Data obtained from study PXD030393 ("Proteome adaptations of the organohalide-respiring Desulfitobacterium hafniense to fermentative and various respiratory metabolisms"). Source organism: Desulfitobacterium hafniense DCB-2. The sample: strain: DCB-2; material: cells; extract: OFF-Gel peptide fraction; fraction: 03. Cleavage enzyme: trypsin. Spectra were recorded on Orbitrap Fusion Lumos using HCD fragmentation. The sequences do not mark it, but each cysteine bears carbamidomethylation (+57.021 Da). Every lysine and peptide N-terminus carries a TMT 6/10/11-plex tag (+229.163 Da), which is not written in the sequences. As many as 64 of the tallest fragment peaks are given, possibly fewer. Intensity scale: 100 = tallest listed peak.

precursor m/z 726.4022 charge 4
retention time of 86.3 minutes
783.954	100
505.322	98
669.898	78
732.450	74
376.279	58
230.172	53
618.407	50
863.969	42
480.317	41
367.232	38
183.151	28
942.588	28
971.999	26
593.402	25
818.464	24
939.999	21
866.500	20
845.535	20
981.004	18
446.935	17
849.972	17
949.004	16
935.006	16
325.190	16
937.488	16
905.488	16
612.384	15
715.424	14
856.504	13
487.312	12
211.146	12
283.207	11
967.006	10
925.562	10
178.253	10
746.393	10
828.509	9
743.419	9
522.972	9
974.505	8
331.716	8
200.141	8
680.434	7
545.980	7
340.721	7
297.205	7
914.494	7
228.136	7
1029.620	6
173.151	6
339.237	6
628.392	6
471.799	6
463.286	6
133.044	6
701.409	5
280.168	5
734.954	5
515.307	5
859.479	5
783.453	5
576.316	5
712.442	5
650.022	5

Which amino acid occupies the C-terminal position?
Lysine, K.

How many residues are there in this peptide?
19 amino acid residues.

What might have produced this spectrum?
HLISADKDIDCM(ox)SPLNLEK
Match confidence: very strong
Next best: nothing close

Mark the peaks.
mz,ion
376.28,y1
505.32,y2
618.41,y3
732.45,y4
845.54,y5
942.59,y6
471.80,y6(2+)
1029.62,y7
367.23,b1
480.32,b2
593.40,b3
297.21,b3(2+)
680.43,b4
340.72,b4(2+)
866.50,b6
612.38,b7(2+)
669.90,b8(2+)
446.94,b8(3+)
783.95,b10(2+)
522.97,b10(3+)
863.97,b11(2+)
576.32,b11(3+)
937.49,b12(2+)
981.00,b13(2+)
487.31,y2-H2O
715.42,y4-NH3
828.51,y5-NH3
925.56,y6-NH3
463.29,y6-NH3(2+)
331.72,b4-H2O(2+)
972.00,b13-H2O(2+)
339.24,a1
183.15,internal PL-CO
200.14,internal LN-CO
211.15,internal PL
228.14,internal LN
325.19,internal PLN
701.41,internal DKDI
133.04,imm C(cam)
230.17,tag ion

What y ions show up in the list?
y1, y2, y3, y4, y5, y6 and y7.

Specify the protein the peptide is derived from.
Bifunctional protein FolD 1 (folD1, Q24ZZ6), residues 110 to 128.

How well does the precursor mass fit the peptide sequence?
Calculated m/z 726.3960 implies an error of +8.6 ppm.